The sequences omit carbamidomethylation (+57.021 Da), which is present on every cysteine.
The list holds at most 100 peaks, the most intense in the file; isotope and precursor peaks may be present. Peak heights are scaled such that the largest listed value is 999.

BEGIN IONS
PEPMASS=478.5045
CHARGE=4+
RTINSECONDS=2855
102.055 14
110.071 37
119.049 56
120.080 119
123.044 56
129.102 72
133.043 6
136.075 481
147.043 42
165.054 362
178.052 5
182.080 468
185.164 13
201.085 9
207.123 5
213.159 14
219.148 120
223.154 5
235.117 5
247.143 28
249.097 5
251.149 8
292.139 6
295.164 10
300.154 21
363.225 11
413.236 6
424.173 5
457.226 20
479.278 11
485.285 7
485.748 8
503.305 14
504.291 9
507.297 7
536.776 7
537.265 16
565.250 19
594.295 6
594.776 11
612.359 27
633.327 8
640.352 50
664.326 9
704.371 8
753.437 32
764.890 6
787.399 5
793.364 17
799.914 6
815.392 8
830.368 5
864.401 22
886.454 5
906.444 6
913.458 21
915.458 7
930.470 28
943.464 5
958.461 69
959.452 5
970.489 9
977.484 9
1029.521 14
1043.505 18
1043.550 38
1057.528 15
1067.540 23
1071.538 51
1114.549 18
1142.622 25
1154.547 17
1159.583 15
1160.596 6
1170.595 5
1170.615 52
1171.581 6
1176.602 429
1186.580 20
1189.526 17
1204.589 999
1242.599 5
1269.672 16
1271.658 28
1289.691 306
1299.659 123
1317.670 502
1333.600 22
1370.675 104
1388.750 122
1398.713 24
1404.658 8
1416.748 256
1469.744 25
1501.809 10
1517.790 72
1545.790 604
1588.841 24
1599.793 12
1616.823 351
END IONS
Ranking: {"FVKQHLCGPHLVEALY": "99%"}
Modifications: only the fixed ones; Calculated mass: 1909.9873 Da; Matched intensity: 79%; Bond coverage: 12 of 15; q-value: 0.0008; Organism: Mus musculus
Peak identities:
ion	m/z
immonium E	102.06
immonium H	110.07
immonium F	120.08
immonium C(cam)	133.04
immonium Y	136.08
y1	182.08
int LV-28	185.16
int EA	201.09
int PH-28	207.12
int LV	213.16
a2	219.15
int HL-28	223.15
int PH	235.12
b2	247.14
int HL	251.15
int GPH	292.14
y2	295.16
int VEA	300.15
int LVEA	413.24
b4-18	485.29
b8^2+	485.75
int KQHL	507.30
b10-17^2+	594.30
a5	612.36
b5	640.35
b6	753.44
b13-17^2+	764.89
b14-18^2+	799.91
b7	913.46
b8	970.49
b9	1067.54
a10	1176.60
b10-18	1186.58
b10	1204.59
a11	1289.69
b11-18	1299.66
b11	1317.67
a12	1388.75
b12	1416.75
a13	1517.79
b13	1545.79
a14	1588.84
b14-17	1599.79
b14	1616.82

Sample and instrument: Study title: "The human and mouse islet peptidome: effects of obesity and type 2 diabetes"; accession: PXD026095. Species listed for the study: Homo sapiens and Mus musculus. The spectra come from peptides that were not subjected to protease digestion. Data were collected on Q Exactive.